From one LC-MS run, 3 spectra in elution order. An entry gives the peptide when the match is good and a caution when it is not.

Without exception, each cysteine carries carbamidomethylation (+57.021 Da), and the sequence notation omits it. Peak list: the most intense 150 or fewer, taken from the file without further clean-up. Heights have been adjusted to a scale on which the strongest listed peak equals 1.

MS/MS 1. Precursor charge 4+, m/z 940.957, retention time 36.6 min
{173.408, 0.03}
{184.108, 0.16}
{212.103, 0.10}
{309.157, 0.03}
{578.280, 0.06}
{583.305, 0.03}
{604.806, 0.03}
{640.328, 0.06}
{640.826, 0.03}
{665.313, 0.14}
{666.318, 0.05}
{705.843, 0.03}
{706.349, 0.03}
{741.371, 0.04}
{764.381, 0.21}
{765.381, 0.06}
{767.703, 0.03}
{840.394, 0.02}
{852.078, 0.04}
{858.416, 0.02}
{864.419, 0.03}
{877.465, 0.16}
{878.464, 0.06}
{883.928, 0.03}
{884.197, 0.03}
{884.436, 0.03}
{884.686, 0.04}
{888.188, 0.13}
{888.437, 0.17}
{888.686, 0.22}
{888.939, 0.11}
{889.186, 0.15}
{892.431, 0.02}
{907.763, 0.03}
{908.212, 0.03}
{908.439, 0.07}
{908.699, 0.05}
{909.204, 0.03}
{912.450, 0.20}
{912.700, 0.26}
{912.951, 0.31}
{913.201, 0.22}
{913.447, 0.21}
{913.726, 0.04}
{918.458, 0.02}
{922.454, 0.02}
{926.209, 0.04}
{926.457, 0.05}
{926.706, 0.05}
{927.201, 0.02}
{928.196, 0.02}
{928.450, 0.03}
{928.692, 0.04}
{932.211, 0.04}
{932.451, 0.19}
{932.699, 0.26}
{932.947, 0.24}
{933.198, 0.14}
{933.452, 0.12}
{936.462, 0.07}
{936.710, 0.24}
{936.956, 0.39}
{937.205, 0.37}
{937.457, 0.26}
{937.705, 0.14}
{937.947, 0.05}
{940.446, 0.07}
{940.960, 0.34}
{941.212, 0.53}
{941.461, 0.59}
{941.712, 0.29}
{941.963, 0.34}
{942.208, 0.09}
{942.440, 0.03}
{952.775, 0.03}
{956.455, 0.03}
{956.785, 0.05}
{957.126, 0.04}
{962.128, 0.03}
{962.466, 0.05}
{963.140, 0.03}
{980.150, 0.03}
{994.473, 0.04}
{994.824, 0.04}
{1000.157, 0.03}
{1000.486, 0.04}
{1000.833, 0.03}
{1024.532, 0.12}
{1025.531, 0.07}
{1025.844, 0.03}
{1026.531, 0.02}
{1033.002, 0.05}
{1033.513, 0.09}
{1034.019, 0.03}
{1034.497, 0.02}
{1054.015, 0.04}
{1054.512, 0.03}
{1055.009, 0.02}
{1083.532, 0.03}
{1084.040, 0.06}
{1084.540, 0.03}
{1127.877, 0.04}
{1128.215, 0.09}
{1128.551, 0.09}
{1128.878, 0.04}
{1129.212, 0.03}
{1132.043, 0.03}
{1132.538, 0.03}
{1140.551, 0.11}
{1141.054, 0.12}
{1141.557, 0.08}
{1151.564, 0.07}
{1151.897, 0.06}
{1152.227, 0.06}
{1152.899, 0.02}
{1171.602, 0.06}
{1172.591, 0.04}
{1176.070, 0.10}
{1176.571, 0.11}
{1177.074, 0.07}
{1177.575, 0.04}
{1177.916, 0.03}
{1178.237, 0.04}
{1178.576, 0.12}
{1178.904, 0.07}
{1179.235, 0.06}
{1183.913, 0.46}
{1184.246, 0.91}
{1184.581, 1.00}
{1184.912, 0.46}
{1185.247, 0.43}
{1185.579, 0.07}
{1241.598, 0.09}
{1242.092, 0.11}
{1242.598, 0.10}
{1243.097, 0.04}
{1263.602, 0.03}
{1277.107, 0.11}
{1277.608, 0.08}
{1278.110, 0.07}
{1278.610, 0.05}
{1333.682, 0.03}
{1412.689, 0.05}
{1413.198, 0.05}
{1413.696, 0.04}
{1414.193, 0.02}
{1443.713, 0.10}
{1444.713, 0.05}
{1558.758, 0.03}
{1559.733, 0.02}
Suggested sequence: NPPAGSYHLGTIAMANTGKPHSN[Deamidated]GSQFFIVSGTSGEK
Assignment confidence: 90%
Other contenders: nothing close
Mods: deamidation on N23; Backbone bonds with an ion: 20 of 36; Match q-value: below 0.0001; Protein's organism: Ferrimicrobium acidiphilum; Neutral mass: 3759.799 Da
Fragment ions: {"1184.581": "y35(3+) M+2", "1184.246": "y35(3+) M+1", "941.461": "precursor(4+) M+2", "941.212": "precursor(4+) M+1", "1184.912": "y35(3+) M+3", "1183.913": "y35(3+)", "936.956": "precursor-NH3(4+) M+1", "937.205": "precursor-NH3(4+) M+2", "940.960": "precursor(4+)", "912.951": "y36(4+) M+2", "941.712": "precursor(4+) M+3", "937.457": "precursor-NH3(4+) M+3", "912.700": "y36(4+) M+1", "936.710": "precursor-NH3(4+)", "888.686": "y35(4+) M+2", "913.201": "y36(4+) M+3", "764.381": "y8", "912.450": "y36(4+)", "888.437": "y35(4+) M+1", "184.108": "a2", "877.465": "y9", "665.313": "y7", "888.188": "y35(4+)", "1024.532": "y10", "1141.054": "y22(2+) M+1", "1140.551": "y22(2+)", "1242.092": "y24(2+) M+1", "1176.571": "y23(2+) M+1", "888.939": "y35(4+) M+3", "1277.107": "y25(2+)", "1443.713": "y14", "1242.598": "y24(2+) M+2", "1176.070": "y23(2+)", "212.103": "b2", "1241.598": "y24(2+)", "1128.215": "y33(3+) M+1", "1128.551": "y33(3+) M+2", "1277.608": "y25(2+) M+1", "1141.557": "y22(2+) M+2", "936.462": "precursor-H2O(4+)", "1151.564": "y34(3+)", "1278.110": "y25(2+) M+2", "1025.531": "y10 M+1", "1177.074": "y23(2+) M+2", "765.381": "y8 M+1", "1171.602": "y11", "578.280": "y6", "878.464": "y9 M+1", "1152.227": "y34(3+) M+2", "640.328": "b13(2+)", "1084.040": "y21(2+) M+1", "1151.897": "y34(3+) M+1", "1444.713": "y14 M+1", "962.466": "b28(3+) M+1", "666.318": "y7 M+1", "1033.002": "y20(2+)", "1278.610": "y25(2+) M+3", "1412.689": "y28(2+)", "1413.198": "y28(2+) M+1", "741.371": "b15(2+)", "1127.877": "y33(3+)", "1177.575": "y23(2+) M+3", "1128.878": "y33(3+) M+3", "1243.097": "y24(2+) M+3", "994.473": "b10", "1413.696": "y28(2+) M+2", "604.806": "b12(2+)", "706.349": "b14(2+) M+1", "640.826": "b13(2+) M+1", "1084.540": "y21(2+) M+2", "1558.758": "y15", "705.843": "b14(2+)", "309.157": "b3", "1083.532": "y21(2+)", "962.128": "b28(3+)", "1132.538": "y22-NH3(2+) M+1", "1132.043": "y22-NH3(2+)", "1414.193": "y28(2+) M+3", "1026.531": "y10 M+2", "840.394": "b17-NH3(2+)"}

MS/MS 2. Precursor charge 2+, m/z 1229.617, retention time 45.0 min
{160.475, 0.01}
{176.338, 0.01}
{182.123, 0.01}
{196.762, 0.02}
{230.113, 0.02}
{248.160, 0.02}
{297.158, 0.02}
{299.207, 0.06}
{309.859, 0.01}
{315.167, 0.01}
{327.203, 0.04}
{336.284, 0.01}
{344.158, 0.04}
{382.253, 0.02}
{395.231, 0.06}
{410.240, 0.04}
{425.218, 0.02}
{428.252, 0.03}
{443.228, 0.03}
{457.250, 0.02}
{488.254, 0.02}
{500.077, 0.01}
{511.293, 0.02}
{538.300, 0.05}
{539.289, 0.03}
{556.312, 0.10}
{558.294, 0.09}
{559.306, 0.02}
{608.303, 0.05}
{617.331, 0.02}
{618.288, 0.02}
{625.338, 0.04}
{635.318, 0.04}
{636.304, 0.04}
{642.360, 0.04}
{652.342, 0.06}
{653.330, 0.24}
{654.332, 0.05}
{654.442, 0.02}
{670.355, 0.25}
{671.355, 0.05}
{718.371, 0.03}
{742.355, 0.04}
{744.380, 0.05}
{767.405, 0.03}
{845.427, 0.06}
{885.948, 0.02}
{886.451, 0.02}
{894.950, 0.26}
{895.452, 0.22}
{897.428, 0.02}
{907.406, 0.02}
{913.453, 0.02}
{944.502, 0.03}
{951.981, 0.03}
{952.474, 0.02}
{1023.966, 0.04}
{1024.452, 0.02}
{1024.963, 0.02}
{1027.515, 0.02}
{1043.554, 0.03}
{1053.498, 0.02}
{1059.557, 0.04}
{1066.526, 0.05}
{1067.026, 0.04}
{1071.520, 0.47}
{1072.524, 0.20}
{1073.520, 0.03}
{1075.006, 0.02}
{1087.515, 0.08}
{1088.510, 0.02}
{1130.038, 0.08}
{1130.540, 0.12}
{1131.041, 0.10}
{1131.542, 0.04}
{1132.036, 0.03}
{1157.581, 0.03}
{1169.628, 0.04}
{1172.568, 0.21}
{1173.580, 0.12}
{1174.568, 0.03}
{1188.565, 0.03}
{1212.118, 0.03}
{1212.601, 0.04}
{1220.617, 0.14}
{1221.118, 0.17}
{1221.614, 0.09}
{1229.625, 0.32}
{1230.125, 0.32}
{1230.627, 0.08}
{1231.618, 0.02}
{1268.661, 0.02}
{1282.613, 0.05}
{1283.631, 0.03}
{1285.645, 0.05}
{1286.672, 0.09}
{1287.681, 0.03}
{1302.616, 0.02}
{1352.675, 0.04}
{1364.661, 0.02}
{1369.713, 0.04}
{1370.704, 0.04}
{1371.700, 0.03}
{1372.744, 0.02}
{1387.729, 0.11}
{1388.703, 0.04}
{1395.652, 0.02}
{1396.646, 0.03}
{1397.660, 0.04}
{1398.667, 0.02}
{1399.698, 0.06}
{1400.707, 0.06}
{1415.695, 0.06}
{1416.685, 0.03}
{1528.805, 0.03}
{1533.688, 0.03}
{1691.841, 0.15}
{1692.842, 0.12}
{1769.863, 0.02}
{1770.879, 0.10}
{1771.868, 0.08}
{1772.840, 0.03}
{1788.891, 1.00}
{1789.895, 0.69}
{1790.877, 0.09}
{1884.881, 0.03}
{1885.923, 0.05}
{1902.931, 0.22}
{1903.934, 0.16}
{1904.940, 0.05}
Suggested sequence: no reliable match
Neutral mass: 2457.219 Da

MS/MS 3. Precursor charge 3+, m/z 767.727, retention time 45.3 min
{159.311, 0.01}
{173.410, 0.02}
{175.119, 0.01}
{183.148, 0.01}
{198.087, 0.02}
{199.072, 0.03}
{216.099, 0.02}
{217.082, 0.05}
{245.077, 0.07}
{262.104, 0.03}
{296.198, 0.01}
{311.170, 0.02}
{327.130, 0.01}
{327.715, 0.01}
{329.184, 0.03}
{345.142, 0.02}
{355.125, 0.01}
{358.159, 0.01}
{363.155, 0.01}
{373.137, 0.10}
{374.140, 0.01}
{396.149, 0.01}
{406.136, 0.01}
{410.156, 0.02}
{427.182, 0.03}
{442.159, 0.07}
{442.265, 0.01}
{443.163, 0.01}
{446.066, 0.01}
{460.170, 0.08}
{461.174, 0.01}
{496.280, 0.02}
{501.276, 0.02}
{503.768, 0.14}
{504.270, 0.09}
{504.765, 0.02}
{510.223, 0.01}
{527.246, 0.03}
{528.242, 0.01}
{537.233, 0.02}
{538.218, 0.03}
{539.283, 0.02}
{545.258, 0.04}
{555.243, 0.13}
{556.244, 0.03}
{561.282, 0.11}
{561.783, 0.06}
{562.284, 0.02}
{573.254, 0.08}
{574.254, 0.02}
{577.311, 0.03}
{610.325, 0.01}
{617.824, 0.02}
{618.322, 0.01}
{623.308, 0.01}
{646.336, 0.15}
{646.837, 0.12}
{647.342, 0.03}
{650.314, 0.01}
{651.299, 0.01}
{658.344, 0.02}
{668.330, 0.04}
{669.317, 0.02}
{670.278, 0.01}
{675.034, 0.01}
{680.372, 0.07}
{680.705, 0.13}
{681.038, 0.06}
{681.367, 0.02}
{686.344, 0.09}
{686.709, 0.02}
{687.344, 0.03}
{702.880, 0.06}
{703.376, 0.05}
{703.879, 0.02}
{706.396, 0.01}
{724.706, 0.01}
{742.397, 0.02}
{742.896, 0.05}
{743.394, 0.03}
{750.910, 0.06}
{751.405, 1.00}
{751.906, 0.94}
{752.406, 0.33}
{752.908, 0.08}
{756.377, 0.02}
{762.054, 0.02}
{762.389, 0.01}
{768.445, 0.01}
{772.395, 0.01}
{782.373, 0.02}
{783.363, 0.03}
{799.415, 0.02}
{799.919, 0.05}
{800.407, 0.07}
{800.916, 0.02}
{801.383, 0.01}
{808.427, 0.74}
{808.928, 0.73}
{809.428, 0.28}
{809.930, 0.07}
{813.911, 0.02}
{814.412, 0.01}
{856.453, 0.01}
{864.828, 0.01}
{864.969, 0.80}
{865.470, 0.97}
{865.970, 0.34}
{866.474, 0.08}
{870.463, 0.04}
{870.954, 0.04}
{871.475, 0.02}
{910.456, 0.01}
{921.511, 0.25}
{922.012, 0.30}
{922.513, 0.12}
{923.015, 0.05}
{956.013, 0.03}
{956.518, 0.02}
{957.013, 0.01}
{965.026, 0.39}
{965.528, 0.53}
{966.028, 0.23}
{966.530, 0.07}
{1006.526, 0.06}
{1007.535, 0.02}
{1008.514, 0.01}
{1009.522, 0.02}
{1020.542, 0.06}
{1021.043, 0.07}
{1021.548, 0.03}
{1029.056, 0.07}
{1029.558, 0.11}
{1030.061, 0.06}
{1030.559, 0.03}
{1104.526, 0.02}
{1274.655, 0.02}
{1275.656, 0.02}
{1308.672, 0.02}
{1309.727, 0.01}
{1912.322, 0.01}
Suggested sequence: N[Deamidated]EQSLLNPIGIN[Deamidated]CIRPFGTR
Assignment confidence: 99%
Other contenders: nothing close
Mods: deamidation on N1 and deamidation on N12; Backbone bonds with an ion: 13 of 19; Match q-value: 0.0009; Protein's organism: Ferrimicrobium acidiphilum; Neutral mass: 2300.159 Da
Fragment ions: {"751.405": "y13(2+)", "865.470": "y15(2+) M+1", "751.906": "y13(2+) M+1", "864.969": "y15(2+)", "808.427": "y14(2+)", "808.928": "y14(2+) M+1", "965.528": "y17(2+) M+1", "965.026": "y17(2+)", "865.970": "y15(2+) M+2", "752.406": "y13(2+) M+2", "922.012": "y16(2+) M+1", "809.428": "y14(2+) M+2", "921.511": "y16(2+)", "966.028": "y17(2+) M+2", "646.336": "y11(2+)", "503.768": "y8(2+)", "555.243": "b5-H2O", "922.513": "y16(2+) M+2", "646.837": "y11(2+) M+1", "561.282": "y9(2+)", "1029.558": "y18(2+) M+1", "373.137": "b3", "686.344": "b6", "504.270": "y8(2+) M+1", "573.254": "b5", "752.908": "y13(2+) M+3", "866.474": "y15(2+) M+3", "460.170": "b4", "245.077": "b2", "442.159": "b4-H2O", "1029.056": "y18(2+)", "966.530": "y17(2+) M+3", "809.930": "y14(2+) M+3", "1021.043": "y18-NH3(2+) M+1", "1006.526": "y8", "1030.061": "y18(2+) M+2", "561.783": "y9(2+) M+1", "702.880": "y12(2+)", "1020.542": "y18-NH3(2+)", "217.082": "a2", "923.015": "y16(2+) M+3", "799.919": "y14-NH3(2+)", "742.896": "y13-NH3(2+)", "703.376": "y12(2+) M+1", "668.330": "b6-H2O", "545.258": "a5", "687.344": "b6 M+1", "783.363": "b7-NH3", "1030.559": "y18(2+) M+3", "956.013": "y17-H2O(2+)", "743.394": "y13-NH3(2+) M+1", "556.244": "b5-H2O M+1", "647.342": "y11(2+) M+2", "577.311": "y5", "1021.548": "y18-NH3(2+) M+2", "329.184": "QSL internal", "617.824": "y10(2+)", "956.518": "y17-H2O(2+) M+1", "762.054": "precursor-NH3(3+)", "742.397": "y13-H2O(2+)", "782.373": "b7-H2O", "1007.535": "y8 M+1", "562.284": "y9(2+) M+2", "574.254": "b5 M+1", "669.317": "b6-NH3", "658.344": "a6", "496.280": "PIGIN[Deamidated] internal", "216.099": "QS internal", "198.087": "QS-H2O internal", "1104.526": "y9-NH3", "703.879": "y12(2+) M+2", "345.142": "a3", "799.415": "y14-H2O(2+)", "443.163": "b4-H2O M+1", "957.013": "y17-H2O(2+) M+2", "762.389": "precursor-NH3(3+) M+1", "856.453": "y15-NH3(2+)", "374.140": "b3 M+1", "442.265": "QSLL internal", "355.125": "b3-H2O", "618.322": "y10(2+) M+1", "461.174": "b4 M+1", "175.119": "y1"}

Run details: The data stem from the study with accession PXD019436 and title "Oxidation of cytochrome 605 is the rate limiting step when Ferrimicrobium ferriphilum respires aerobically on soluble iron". Source organism: Ferrimicrobium acidiphilum DSM 19497. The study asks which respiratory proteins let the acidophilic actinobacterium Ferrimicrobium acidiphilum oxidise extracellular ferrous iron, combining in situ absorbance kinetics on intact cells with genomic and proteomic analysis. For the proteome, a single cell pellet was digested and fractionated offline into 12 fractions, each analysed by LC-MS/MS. Conditions of this sample: strain: DSM 19497; material: cells. Digestion: trypsin. Spectra from Orbitrap Fusion, fragmentation method HCD.